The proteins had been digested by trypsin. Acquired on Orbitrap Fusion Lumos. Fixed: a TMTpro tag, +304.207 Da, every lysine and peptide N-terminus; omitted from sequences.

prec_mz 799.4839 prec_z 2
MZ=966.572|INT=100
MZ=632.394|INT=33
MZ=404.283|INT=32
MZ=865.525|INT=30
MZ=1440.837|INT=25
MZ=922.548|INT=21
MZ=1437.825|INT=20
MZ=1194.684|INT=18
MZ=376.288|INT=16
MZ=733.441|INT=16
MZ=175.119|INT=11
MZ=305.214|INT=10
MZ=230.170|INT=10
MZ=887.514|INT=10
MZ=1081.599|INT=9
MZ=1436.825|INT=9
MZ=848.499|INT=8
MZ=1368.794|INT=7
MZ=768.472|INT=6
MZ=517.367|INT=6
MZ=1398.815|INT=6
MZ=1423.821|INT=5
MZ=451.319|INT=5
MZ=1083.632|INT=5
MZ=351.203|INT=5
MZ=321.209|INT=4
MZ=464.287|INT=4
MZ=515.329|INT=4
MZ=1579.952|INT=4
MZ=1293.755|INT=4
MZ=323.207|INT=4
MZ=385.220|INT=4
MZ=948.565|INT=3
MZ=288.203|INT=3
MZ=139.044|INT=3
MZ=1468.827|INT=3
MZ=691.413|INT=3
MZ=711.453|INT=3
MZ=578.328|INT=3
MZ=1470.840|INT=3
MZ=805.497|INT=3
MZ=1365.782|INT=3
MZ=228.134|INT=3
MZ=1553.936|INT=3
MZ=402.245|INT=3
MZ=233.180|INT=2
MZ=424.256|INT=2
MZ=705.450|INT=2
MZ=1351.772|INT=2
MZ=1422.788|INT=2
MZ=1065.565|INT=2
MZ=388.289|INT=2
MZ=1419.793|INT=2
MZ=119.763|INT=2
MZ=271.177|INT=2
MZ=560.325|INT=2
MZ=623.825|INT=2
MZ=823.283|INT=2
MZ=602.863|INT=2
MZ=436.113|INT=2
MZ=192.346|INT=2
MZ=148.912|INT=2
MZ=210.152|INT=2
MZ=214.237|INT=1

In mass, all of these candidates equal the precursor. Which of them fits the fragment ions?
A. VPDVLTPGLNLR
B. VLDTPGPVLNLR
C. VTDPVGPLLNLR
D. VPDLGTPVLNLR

Candidate B: VLDTPGPVLNLR. Number of matched b and y ions: 8 for A, 16 for B, 8 for C and 10 for D.

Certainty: 99%
Fragment annotation: 175.119 (y1+), 228.134 (int(LN)), 271.177 (y2-NH3+), 288.203 (y2+), 305.214 (cleaved tag), 351.203 (int(PGPV)), 376.288 (a1+), 385.220 (y3-NH3+), 402.245 (y3+), 404.283 (b1+), 424.256 (int(PVLN)), 464.287 (int(PGPVL)), 515.329 (y4+), 517.367 (b2+), 578.328 (int(PGPVLN)), 632.394 (b3+), 705.450 (a4+), 711.453 (y6+), 733.441 (b4+), 768.472 (y7+), 848.499 (y8-NH3+), 865.525 (y8+), 887.514 (b6+), 948.565 (y9-H2O+), 966.572 (y9+), 1081.599 (y10+), 1083.632 (b8+), 1194.684 (y11+)